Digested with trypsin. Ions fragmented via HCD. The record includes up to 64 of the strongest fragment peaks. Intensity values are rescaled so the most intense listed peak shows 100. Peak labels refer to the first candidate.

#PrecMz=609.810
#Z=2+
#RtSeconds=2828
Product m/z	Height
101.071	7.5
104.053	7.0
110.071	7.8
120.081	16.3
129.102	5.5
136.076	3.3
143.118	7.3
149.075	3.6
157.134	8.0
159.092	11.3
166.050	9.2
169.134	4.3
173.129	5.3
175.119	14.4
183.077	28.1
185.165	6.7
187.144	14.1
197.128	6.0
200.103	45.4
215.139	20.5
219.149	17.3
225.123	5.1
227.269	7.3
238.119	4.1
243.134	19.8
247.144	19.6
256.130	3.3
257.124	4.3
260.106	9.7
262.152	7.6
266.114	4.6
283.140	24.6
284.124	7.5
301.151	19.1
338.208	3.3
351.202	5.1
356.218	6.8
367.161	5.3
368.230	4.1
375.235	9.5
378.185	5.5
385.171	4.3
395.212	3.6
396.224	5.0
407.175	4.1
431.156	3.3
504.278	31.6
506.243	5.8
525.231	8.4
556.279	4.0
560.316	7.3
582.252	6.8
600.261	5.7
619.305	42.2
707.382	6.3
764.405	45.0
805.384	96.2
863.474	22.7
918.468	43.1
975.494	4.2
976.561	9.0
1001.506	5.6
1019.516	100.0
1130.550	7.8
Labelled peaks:
* 101.071 = Imm-Q
* 159.092 = Imm-W
* 175.119 = y1
* 183.077 = b2-17
* 187.144 = int(TL-28)
* 197.128 = int(TL-18)
* 200.103 = b2
* 215.139 = int(TL)
* 262.152 = y2
* 283.140 = b3-18
* 284.124 = b3-17
* 301.151 = b3
* 375.235 = y3
* 396.224 = b4-18
* 431.156 = int(WDE)
* 504.278 = y4
* 619.305 = y5
* 805.384 = y6
* 918.468 = y7
* 1001.506 = y8-18
* 1019.516 = y8
* 1130.550 = y9-17
Likeliest peptide: AQTLWDELSR (confident, 99%)
Mods: none
Matched intensity: 61%
Backbone bonds with an ion: 8 of 9
Probably co-isolated: ELLVGFGTQVR [z=2] - b2 243.134, b3 356.218, y5 560.316, y6 707.382, y7 764.405, y8 863.474, y9 976.561